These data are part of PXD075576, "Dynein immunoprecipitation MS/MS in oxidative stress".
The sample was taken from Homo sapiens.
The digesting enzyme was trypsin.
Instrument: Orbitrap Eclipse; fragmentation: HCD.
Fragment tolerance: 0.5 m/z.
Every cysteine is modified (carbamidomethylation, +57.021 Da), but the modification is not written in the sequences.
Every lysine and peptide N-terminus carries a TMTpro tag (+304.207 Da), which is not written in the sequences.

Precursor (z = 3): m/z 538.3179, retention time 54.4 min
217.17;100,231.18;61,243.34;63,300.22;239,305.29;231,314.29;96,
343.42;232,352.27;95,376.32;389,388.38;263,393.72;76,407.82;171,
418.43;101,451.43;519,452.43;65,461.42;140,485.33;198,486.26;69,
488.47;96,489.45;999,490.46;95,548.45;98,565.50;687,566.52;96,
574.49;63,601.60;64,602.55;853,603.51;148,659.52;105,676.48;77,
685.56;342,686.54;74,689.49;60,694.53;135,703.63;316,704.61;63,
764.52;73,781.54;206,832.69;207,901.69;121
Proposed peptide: AILTESENK, almost certain, 99%
Modifications: only the fixed ones | Molecular formula: C58[13C]14H123N13[15N]4O23 | Monoisotopic mass: 1611.9329 Da | Explained intensity: 77% | Backbone bonds with an ion: 8 of 8 | Protein match: Golgin subfamily A member 4 (GOLGA4, Q13439) | Protein positions: 546-554 | Neutral mass: 1611.932 Da | Order not shown by the fragments: none
Explained peaks:
217.17;100 <?>,231.18;61 <?>,243.34;63 <?>,300.22;239 <?>,305.29;231 <?>,314.29;96 <?>,
343.42;232 <b4-H2O++>,352.27;95 <b4++>,376.32;389 <b1>,388.38;263 <?>,393.72;76 <?>,407.82;171 <b5-H2O++>,
418.43;101 <?>,451.43;519 <y1>,452.43;65 <y1 isotope>,461.42;140 <a2>,485.33;198 <?>,486.26;69 <?>,
488.47;96 <?>,489.45;999 <b2>,490.46;95 <b2 isotope>,548.45;98 <y2-NH3>,565.50;687 <y2>,566.52;96 <y2 isotope>,
574.49;63 <a3>,601.60;64 <?>,602.55;853 <b3>,603.51;148 <b3 isotope>,659.52;105 <?>,676.48;77 <y3-H2O>,
685.56;342 <b4-H2O>,686.54;74 <b4-H2O isotope>,689.49;60 <?>,694.53;135 <y3>,703.63;316 <b4>,704.61;63 <b4 isotope>,
764.52;73 <y4-NH3>,781.54;206 <y4>,832.69;207 <b5>,901.69;121 <b6-H2O>